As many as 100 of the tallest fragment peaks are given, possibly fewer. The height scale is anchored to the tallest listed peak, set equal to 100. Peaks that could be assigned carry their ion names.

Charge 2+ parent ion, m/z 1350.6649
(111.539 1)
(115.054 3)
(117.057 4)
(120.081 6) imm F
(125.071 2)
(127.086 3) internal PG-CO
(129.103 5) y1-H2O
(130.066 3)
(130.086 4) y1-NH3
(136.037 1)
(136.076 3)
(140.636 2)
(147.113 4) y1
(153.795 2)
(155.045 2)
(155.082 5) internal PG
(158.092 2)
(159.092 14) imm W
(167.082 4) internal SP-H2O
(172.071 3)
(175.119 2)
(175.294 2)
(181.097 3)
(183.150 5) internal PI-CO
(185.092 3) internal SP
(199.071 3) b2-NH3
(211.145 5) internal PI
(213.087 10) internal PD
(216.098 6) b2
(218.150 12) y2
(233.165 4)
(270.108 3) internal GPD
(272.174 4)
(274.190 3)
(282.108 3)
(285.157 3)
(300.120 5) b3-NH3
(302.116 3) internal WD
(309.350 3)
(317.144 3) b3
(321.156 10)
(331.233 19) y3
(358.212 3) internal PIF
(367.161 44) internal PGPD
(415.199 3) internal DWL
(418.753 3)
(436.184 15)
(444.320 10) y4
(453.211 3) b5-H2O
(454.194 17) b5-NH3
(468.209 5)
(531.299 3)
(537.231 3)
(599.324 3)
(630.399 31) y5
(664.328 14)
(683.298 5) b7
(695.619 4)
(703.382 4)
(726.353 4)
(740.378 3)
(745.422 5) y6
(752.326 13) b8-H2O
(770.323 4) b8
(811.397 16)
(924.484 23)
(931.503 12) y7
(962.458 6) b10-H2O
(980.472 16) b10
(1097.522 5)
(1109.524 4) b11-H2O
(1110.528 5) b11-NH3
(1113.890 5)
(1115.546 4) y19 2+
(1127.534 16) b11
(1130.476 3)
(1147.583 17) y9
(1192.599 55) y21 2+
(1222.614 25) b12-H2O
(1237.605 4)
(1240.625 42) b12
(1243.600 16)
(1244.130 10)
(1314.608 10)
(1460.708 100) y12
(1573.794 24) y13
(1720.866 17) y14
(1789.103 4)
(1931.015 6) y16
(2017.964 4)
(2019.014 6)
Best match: SQTPGPDSPIFLPTDSEWDWLLAK, 99%
PTMs: none
Formula: C125H182N28O39
Calculated monoisotopic mass: 2699.3119 Da
Precursor mass error: +1.2 ppm
Matched intensity: 72%
From protein: Hydroperoxide isomerase ALOXE3 (ALOXE3, Q9BYJ1)
Position in protein: 369-392
Organism: Homo sapiens
Measured neutral mass: 2699.315 Da
Residues whose order the peaks leave open: S1-Q2, P4-G5, P6-D7, P9-I10, P13-D15, S16-E17

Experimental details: Taxon: Homo sapiens. For these spectra the fragmentation method was HCD.